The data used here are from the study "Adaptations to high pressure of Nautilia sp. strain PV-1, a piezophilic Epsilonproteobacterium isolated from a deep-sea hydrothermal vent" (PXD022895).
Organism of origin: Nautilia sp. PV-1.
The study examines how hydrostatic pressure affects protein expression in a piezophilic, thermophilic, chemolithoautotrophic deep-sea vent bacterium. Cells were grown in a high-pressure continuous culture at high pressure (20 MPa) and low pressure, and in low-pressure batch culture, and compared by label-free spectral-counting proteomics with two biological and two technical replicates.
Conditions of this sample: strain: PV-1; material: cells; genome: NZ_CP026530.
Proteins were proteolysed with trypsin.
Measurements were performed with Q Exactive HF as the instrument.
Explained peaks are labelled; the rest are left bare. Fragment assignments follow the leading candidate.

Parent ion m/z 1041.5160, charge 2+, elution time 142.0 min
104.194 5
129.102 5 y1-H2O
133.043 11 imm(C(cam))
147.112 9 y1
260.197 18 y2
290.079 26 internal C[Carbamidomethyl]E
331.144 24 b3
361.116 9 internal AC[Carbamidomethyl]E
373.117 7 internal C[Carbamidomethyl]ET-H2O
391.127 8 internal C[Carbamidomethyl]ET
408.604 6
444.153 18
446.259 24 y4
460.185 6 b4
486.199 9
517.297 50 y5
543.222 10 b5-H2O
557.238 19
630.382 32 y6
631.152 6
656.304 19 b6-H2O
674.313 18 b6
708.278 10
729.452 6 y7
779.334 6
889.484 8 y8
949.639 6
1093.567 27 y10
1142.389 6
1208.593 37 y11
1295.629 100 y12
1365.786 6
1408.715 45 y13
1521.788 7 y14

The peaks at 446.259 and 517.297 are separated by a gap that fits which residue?
The distance between the peaks is 71.038, which fits the residue mass of alanine (A), 71.037.

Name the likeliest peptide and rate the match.
1) VAC[Carbamidomethyl]ETLLSN[Deamidated]GFC[Carbamidomethyl]VIAGELK (confidence 0.99)